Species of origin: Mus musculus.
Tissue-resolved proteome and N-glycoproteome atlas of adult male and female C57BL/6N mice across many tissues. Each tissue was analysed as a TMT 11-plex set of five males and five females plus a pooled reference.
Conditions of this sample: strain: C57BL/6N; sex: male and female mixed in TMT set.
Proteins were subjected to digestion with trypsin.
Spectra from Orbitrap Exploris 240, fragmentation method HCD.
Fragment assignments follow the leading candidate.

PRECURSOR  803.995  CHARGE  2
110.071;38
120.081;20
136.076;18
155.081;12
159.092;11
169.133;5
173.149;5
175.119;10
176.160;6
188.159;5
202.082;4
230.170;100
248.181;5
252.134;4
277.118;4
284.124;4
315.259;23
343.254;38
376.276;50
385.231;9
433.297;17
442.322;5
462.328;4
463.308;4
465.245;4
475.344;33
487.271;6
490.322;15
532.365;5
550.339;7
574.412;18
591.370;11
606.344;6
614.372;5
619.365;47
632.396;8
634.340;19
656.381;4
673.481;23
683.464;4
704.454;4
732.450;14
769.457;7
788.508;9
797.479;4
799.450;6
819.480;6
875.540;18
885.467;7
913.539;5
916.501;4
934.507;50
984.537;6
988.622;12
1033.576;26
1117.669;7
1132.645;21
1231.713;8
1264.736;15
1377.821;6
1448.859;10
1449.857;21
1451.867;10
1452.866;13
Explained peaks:
y1 376.276
y2 475.344
y3 574.412
y4 673.481
y5 788.508
y6 875.540
y7 988.622
y8 1117.669
y9 1264.736
b1 343.254
b2 490.322
b3 619.365
b4 732.450
b5 819.480
b6 934.507
b7 1033.576
b8 1132.645
b9 1231.713
b6-H2O 916.501
a1 315.259
a2 462.328
a3 591.370
a4 704.454
internal FE 277.118
imm. F 120.081
cleaved tag 230.170
Putative IDs:
1) (tmt)-LFEISDVVVK(tmt) | 99%
Mods: a TMT 6/10/11-plex tag on the N-terminus and a TMT 6/10/11-plex tag on K10; Chemical formula: C70[13C]8H129N13[15N]2O20; Share of listed intensity explained: 64%; Precursor neutral mass: 1605.975 Da; Stretches of unproven order: none